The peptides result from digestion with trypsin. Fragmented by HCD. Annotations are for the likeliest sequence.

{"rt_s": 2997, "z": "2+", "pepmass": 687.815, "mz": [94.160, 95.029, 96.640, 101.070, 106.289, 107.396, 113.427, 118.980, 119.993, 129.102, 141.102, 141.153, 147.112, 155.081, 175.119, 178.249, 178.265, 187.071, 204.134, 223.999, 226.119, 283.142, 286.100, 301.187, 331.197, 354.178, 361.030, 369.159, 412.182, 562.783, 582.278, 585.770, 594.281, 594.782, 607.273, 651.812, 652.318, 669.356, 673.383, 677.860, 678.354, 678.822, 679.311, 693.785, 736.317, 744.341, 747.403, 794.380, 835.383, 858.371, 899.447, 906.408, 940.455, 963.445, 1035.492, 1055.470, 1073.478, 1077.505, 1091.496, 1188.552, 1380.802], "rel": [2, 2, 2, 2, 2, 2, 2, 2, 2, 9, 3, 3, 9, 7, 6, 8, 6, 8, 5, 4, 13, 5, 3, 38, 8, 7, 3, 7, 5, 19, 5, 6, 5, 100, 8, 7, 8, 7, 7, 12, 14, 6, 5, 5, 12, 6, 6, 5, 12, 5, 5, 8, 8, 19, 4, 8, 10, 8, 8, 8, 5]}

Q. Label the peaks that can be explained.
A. 147.112 is y1 +K, 331.197 is y3 +PS, 607.273 is y5 +EM[Oxidation], 736.317 is y6 +E, 835.383 is y7 +V, 963.445 is y9 +GA, 1091.496 is y11 +GA, 1188.552 is y12 +P, 594.782 is y12++, 187.071 is b2 +GE, 412.182 is b5 +PGA, 129.102 is y1-H2O, 899.447 is y9-CH4SO, 1073.478 is y11-H2O, 562.783 is y12-CH4SO++, 585.770 is y12-H2O++, 155.081 is int. PG, 226.119 is int. PGA, 283.142 is int. PGAG, 354.178 is int. PGAGA

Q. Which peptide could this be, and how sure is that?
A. GEPGAGAVEEM[Oxidation]PSK
Probability correct: 99%
Other candidates: none in contention